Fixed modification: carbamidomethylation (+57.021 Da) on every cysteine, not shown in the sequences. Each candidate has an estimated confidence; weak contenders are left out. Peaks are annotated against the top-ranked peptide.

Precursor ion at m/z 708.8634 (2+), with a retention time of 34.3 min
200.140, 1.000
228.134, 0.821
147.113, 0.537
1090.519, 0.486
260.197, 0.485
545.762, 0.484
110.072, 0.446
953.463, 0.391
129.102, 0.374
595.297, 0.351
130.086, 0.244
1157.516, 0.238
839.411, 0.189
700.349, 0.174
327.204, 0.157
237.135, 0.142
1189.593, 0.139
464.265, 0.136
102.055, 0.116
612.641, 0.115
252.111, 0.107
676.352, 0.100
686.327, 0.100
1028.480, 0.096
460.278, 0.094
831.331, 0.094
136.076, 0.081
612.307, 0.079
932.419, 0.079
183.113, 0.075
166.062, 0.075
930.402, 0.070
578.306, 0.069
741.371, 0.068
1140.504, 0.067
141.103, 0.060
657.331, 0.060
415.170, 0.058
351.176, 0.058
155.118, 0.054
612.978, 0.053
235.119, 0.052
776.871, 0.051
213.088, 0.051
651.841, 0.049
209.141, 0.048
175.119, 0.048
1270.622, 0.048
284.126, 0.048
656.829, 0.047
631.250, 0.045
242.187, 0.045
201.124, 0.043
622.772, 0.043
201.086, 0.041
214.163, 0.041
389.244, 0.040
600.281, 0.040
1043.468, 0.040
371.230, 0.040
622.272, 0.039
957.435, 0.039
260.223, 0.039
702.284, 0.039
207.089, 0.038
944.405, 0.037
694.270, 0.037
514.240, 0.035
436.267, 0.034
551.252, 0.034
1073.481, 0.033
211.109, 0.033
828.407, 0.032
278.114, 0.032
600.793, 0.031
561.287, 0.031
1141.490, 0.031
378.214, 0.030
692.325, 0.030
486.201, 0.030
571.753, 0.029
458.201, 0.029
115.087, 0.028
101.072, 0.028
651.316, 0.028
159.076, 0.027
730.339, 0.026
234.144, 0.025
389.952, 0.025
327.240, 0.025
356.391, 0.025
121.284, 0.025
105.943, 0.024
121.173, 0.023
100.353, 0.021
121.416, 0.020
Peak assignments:
y1	147.113
y2	260.197
y3	389.244
y4	460.278
y6	676.352
y7	839.411
y8	953.463
y9	1090.519
y9²⁺	545.762
y10	1189.593
y10²⁺	595.297
y11²⁺	651.841
b2	228.134
b3	327.204
b4	464.265
b5	578.306
b6	741.371
b7	828.407
b8	957.435
b9	1028.480
b10	1157.516
b11	1270.622
y1-H2O	129.102
y1-NH3	130.086
y2-H2O	242.187
y3-H2O	371.230
y9-NH3	1073.481
b2-NH3	211.109
b5-NH3	561.287
b10-NH3	1140.504
a2	200.140
a4	436.267
parent-NH3²⁺	700.349
int(EA)	201.086
int(VH-CO)	209.141
int(VH)	237.135
int(HN)	252.111
int(NY)	278.114
int(VHN)	351.176
int(VHNY)	514.240
immonium E	102.055
immonium H	110.072
immonium Y	136.076
Candidate peptides: {"NIVHNYSEAEIK": 0.99}
Calculated monoisotopic mass: 1415.7045 Da; Precursor mass error: +5.5 ppm; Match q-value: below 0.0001; Neutral mass: 1415.712 Da

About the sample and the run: In terms of species, the sample is from Mus musculus. Sample details: material: brain tryptic digest; dose: 100 ng peptide injected. The protease used was trypsin. The measurements used Q Exactive as the mass spectrometer and HCD for fragmentation.